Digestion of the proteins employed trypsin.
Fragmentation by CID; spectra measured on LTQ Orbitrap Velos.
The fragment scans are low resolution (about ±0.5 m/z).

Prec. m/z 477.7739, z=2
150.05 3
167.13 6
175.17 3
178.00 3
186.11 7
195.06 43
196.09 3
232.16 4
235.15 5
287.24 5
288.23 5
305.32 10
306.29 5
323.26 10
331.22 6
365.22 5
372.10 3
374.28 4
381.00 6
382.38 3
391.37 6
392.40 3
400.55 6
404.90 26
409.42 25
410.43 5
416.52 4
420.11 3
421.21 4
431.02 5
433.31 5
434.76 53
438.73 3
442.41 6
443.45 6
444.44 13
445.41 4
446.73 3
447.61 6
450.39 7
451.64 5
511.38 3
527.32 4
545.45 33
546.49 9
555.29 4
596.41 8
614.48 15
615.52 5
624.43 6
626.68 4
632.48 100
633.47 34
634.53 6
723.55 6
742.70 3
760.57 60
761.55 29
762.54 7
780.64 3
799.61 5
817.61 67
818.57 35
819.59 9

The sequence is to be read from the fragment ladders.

Precursor m/z 477.7739 at 2+ works out to 953.533 Da neutral mass.

The y ions, taken from the C-terminus, build up from water plus a proton (19.018):
y1 175.17: +156.15 = R
y2 232.16: +56.99 = G
y3 331.22: +99.06 = V
y4 444.44: +113.22 = L/I
y5 545.45: +101.01 = T
y6 632.48: +87.03 = S
y7 760.57: +128.09 = K/Q
y8 817.61: +57.04 = G
Whole peptide (MH+) minus the last y ion: 136.93 = H

The b-ion series, read from the N-terminus, with a start of 1.007 (one proton):
b2 195.06: +194.05 = a gap that may be G + H, or P + P (this step gives no order)
b3 323.26: +128.20 = K/Q
b5 511.38: +188.12 = a gap that may be G + M, or S + T (this step gives no order)
b6 624.43: +113.05 = L/I
b7 723.55: +99.12 = V
b8 780.64: +57.09 = G
Subtracting water and the last b ion from MH+: 155.89 = R

With a calculated mass of 953.541 Da, HGKSTLVGR is the matched peptide. The ladders do not distinguish L from I or K from Q.

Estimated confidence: 90%
Ions assigned: 167.13 a2; 175.17 y1; 195.06 b2; 232.16 y2; 305.32 b3-H2O; 323.26 b3; 331.22 y3; 409.42 y8 2+; 444.44 y4; 445.41 y4 13C; 511.38 b5; 545.45 y5; 546.49 y5 13C; 596.41 a6; 614.48 y6-H2O; 624.43 b6; 632.48 y6; 633.47 y6 13C; 723.55 b7; 760.57 y7; 761.55 y7 13C; 780.64 b8; 799.61 y8-H2O; 817.61 y8; 818.57 y8 13C